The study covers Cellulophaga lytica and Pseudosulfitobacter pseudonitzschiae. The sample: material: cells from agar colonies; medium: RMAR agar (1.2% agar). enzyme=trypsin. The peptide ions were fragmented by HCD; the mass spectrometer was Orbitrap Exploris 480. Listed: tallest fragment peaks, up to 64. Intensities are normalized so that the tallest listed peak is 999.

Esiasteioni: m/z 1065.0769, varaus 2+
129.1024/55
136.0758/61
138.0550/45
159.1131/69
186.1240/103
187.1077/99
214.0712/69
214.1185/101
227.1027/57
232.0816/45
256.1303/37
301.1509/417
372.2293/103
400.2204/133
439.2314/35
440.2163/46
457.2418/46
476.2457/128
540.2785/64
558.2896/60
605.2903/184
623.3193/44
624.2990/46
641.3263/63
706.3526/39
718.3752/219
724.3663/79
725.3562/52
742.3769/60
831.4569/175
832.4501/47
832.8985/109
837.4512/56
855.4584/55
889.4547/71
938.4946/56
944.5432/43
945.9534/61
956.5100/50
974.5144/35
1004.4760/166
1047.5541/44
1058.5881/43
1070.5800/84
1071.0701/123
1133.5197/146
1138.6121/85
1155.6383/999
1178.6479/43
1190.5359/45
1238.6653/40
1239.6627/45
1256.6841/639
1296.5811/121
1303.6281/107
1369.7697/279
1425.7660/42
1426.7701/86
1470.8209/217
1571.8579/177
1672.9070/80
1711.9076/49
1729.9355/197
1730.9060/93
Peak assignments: 476.2457 y(4) | 605.2903 y(5) | 718.3752 y(6) | 831.4569 y(7) | 944.5432 y(8) | 1058.5881 y(9) | 1155.6383 y(10) | 1256.6841 y(11) | 1369.7697 y(12) | 1470.8209 y(13) | 1571.8579 y(14) | 1672.9070 y(15) | 1729.9355 y(16) | 187.1077 b(2) | 301.1509 b(3) | 400.2204 b(4) | 457.2418 b(5) | 558.2896 b(6) | 974.5144 b(10) | 129.1024 y(1)-H2O | 1138.6121 y(10)-NH3 | 1238.6653 y(11)-H2O | 1239.6627 y(11)-NH3 | 439.2314 b(5)-H2O | 440.2163 b(5)-NH3 | 540.2785 b(6)-H2O | 641.3263 b(7)-H2O | 742.3769 b(8)-H2O | 855.4584 b(9)-H2O | 956.5100 b(10)-H2O | 159.1131 a(2) | 186.1240 int(VN-CO) | 214.1185 int(VN)
Hits:
#1 SVNVGTTTLTPNILLENNTK | 0.99
Mods: none; Share of listed intensity explained: 69%; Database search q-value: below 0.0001; Measured neutral mass: 2128.139 Da; Order taken from the database: S1-V2, N17-K20